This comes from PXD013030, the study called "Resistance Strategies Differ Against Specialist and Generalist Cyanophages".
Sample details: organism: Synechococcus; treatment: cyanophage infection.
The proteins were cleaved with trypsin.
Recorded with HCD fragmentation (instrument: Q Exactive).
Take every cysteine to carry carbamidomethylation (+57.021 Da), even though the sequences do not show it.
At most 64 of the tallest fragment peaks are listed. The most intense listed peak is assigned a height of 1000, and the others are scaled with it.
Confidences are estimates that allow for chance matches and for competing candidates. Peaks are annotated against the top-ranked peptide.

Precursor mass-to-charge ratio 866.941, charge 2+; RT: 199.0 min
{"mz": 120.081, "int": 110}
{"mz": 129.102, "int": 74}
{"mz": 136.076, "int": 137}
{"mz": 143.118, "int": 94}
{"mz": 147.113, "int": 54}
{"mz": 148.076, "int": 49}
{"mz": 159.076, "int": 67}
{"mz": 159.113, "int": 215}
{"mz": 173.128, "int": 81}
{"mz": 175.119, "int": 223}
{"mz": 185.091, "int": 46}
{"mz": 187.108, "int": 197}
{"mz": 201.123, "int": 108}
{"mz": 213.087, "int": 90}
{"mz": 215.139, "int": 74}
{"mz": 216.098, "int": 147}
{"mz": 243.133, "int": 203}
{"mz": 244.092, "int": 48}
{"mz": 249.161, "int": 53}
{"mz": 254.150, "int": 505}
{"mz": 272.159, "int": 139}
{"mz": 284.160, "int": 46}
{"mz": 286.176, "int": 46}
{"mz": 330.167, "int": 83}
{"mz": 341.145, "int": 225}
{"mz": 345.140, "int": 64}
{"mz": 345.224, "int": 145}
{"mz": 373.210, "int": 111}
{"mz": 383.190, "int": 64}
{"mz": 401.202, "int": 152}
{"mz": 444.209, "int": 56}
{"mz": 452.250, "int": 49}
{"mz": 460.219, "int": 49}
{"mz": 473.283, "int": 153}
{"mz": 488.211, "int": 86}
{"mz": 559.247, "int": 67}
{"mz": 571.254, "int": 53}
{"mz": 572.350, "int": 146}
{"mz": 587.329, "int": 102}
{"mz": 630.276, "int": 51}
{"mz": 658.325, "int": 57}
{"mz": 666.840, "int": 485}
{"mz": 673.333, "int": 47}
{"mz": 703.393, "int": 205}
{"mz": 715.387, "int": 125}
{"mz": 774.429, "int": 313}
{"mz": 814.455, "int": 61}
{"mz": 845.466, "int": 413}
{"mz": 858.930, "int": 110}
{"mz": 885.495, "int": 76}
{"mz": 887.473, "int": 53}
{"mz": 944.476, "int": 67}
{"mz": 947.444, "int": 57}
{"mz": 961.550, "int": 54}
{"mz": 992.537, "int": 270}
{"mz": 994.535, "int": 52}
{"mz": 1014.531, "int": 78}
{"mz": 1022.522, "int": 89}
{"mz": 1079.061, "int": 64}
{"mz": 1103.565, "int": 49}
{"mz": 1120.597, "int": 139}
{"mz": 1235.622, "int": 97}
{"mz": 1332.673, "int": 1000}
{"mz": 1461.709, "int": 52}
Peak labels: 120.081 -> F immonium, 159.076 -> b2, 173.128 -> internal-SL-CO, 175.119 -> y1, 185.091 -> internal-PD-CO, 201.123 -> internal-SL, 213.087 -> internal-PD, 215.139 -> internal-LE-CO, 216.098 -> internal-DQ-CO, 243.133 -> internal-LE, 244.092 -> internal-DQ, 254.150 -> b3-H2O, 272.159 -> b3, 330.167 -> internal-SLE, 341.145 -> internal-PDQ, 345.224 -> y3, 373.210 -> a4, 383.190 -> b4-H2O, 401.202 -> b4, 473.283 -> y4, 488.211 -> internal-PDQF, 559.247 -> internal-PDQFA, 572.350 -> y5, 658.325 -> y12-NH3^2+, 666.840 -> y12^2+, 703.393 -> y6, 774.429 -> y7, 845.466 -> y8, 992.537 -> y9, 1103.565 -> y10-NH3, 1120.597 -> y10, 1235.622 -> y11, 1332.673 -> y12, 1461.709 -> y13
Possible peptides:
- ASLEPDQFAAMVQGIR, 99%
PTMs: none
Elemental formula: C75H121N21O24S
Calculated monoisotopic mass: 1731.8614 Da
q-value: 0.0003
Residues whose order the peaks leave open: A1-S2, G14-I15